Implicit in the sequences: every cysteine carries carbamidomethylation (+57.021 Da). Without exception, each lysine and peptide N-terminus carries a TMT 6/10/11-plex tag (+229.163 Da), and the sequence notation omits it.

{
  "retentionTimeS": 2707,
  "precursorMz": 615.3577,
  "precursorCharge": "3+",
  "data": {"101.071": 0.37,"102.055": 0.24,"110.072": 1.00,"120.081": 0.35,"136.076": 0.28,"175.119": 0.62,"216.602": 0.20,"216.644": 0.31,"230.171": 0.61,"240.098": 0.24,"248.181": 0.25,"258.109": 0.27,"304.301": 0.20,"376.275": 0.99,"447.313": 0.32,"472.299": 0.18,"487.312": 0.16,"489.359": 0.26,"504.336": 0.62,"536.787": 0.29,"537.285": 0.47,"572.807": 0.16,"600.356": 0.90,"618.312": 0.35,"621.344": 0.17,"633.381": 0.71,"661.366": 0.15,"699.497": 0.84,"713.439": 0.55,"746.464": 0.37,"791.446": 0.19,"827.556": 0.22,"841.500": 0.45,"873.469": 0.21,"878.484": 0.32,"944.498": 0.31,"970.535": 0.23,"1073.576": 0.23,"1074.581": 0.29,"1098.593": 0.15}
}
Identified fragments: 376.275 (y1 +K) | 504.336 (y2 +Q) | 633.381 (y3 +E) | 746.464 (y4 +L) | 472.299 (b2 +IE) | 600.356 (b3 +Q) | 713.439 (b4 +L) | 841.500 (b5 +Q) | 970.535 (b6 +E) | 1098.593 (b7 +Q) | 487.312 (y2-NH3) | 101.071 (imm. Q) | 102.055 (imm. E) | 230.171 (tag ion)
Proposed sequence: IEQLQEQLEQK (secure)
Mods: only the fixed ones
Elemental formula: C75[13C]8H140N18[15N]2O26
Theoretical neutral mass: 1843.0457 Da
Precursor mass error: +3.0 ppm
Share of listed intensity explained: 44%
Backbone bonds with an ion: 9 of 10
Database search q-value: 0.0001
Order not shown by the fragments: I1-E2

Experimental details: Source species: Rattus norvegicus. Recorded for this sample: material: adenohypophysis; multiplexed conditions: negative control and GnRH (gonadorelin) treated. Digestion enzyme: trypsin. Instrument: Q Exactive HF; fragmentation: HCD.